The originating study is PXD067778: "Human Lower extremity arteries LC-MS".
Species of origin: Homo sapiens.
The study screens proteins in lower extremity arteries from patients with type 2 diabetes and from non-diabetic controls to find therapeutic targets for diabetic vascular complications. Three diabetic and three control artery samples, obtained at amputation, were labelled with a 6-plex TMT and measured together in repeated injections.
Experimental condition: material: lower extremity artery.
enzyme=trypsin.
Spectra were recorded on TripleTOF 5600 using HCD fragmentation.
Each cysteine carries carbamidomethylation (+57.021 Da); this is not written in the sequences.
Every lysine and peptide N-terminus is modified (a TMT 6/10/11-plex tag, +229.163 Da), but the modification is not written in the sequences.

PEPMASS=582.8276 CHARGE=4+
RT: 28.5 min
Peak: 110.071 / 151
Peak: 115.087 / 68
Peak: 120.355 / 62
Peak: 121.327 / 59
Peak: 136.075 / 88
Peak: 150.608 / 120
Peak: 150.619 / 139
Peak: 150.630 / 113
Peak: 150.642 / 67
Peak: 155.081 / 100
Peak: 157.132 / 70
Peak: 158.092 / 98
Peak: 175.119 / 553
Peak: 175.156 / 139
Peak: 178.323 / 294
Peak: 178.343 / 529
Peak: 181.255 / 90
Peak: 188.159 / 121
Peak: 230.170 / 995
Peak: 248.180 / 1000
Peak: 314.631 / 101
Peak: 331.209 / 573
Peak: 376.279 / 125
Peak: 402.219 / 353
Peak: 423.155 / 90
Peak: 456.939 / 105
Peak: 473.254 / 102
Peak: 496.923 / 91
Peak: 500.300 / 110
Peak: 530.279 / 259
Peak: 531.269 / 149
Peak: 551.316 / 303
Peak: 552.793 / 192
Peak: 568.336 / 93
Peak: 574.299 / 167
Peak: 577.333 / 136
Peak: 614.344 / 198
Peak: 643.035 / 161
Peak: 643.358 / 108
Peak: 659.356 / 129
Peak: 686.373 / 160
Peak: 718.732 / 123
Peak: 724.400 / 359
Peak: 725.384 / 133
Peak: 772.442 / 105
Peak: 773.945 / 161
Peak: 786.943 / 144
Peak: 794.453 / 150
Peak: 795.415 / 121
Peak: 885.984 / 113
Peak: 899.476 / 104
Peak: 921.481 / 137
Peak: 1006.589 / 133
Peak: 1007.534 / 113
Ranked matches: {"GDAGPKGADGSPGKDGVR": "fairly high, 90%"}
Theoretical neutral mass: 2327.2802 Da | Precursor mass error: +0.5 ppm | Explained intensity: 37% | Cleavages seen: 7 of 17 | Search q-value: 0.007 | Protein match: Collagen alpha-1(I) chain (COL1A1, P02452) | Residues: 746-763 | Residues whose order the peaks leave open: G1-D2, P5-D9, G10-S11, P12-D15, G16-V17
Assignments:
Peak: 110.071 / 151 unassigned
Peak: 115.087 / 68 unassigned
Peak: 120.355 / 62 unassigned
Peak: 121.327 / 59 unassigned
Peak: 136.075 / 88 unassigned
Peak: 150.608 / 120 unassigned
Peak: 150.619 / 139 unassigned
Peak: 150.630 / 113 unassigned
Peak: 150.642 / 67 unassigned
Peak: 155.081 / 100 unassigned
Peak: 157.132 / 70 unassigned
Peak: 158.092 / 98 y1-NH3
Peak: 175.119 / 553 y1
Peak: 175.156 / 139 unassigned
Peak: 178.323 / 294 unassigned
Peak: 178.343 / 529 unassigned
Peak: 181.255 / 90 unassigned
Peak: 188.159 / 121 unassigned
Peak: 230.170 / 995 intact tag
Peak: 248.180 / 1000 unassigned
Peak: 314.631 / 101 unassigned
Peak: 331.209 / 573 y3
Peak: 376.279 / 125 unassigned
Peak: 402.219 / 353 b2
Peak: 423.155 / 90 unassigned
Peak: 456.939 / 105 unassigned
Peak: 473.254 / 102 b3
Peak: 496.923 / 91 unassigned
Peak: 500.300 / 110 unassigned
Peak: 530.279 / 259 b4
Peak: 531.269 / 149 unassigned
Peak: 551.316 / 303 y9++
Peak: 552.793 / 192 unassigned
Peak: 568.336 / 93 unassigned
Peak: 574.299 / 167 unassigned
Peak: 577.333 / 136 unassigned
Peak: 614.344 / 198 b9++
Peak: 643.035 / 161 y16+++
Peak: 643.358 / 108 unassigned
Peak: 659.356 / 129 unassigned
Peak: 686.373 / 160 b11++
Peak: 718.732 / 123 b17+++
Peak: 724.400 / 359 unassigned
Peak: 725.384 / 133 unassigned
Peak: 772.442 / 105 unassigned
Peak: 773.945 / 161 unassigned
Peak: 786.943 / 144 unassigned
Peak: 794.453 / 150 unassigned
Peak: 795.415 / 121 unassigned
Peak: 885.984 / 113 unassigned
Peak: 899.476 / 104 unassigned
Peak: 921.481 / 137 unassigned
Peak: 1006.589 / 133 unassigned
Peak: 1007.534 / 113 unassigned